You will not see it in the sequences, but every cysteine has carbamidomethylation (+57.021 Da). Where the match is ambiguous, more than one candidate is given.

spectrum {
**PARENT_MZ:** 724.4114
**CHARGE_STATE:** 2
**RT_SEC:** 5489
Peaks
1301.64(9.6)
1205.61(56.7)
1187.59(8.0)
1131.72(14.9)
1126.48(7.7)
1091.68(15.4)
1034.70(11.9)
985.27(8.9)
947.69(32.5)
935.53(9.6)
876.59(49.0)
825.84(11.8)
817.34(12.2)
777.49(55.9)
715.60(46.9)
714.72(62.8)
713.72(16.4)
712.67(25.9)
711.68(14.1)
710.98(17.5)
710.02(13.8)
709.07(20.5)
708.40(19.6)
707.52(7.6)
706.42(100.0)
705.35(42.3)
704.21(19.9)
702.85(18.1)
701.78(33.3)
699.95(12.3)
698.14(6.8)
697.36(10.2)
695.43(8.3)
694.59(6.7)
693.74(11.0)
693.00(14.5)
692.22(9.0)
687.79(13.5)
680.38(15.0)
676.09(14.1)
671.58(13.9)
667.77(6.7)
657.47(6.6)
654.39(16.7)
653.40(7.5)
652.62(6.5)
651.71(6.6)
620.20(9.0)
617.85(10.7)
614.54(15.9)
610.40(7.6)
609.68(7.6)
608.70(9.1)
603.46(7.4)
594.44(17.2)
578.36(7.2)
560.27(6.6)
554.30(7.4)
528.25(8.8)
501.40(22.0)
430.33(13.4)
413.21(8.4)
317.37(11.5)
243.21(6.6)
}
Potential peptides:
1. LENGSAVYLALGLK, 99%
Modifications: none
Molecular formula: C66H110N16O20
Theoretical neutral mass: 1446.8082 Da
Precursor mass error: +0.0 ppm
Bonds covered: 10 of 13
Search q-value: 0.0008
From protein: Ran GTPase-activating protein 1 (RNA1, P11745)
Protein positions: 185-198
Order not shown by the fragments: L1-E2, L9-A10, G12-L13
Peak labels: 317.37 y3+, 430.33 y4+, 501.40 y5+ or b5+, 554.30 b6-H2O+, 603.46 y12++, 614.54 y6+, 653.40 b7-H2O+, 654.39 b7-NH3+, 777.49 y7+, 876.59 y8+, 947.69 y9+, 1034.70 y10+, 1091.68 y11+, 1131.72 b11+, 1205.61 y12+, 1301.64 b13+

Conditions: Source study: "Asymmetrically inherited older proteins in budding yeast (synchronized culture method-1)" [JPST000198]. This one is from Saccharomyces cerevisiae. Conditions of this sample: material: daughter cells; treatment: alpha-factor synchronization; time: one cell cycle after G1 release; fraction: fraction 11. Enzymatic digestion was performed using trypsin. Instrument = LTQ Orbitrap. Fragments were measured at unit resolution, so match them within 0.5 m/z.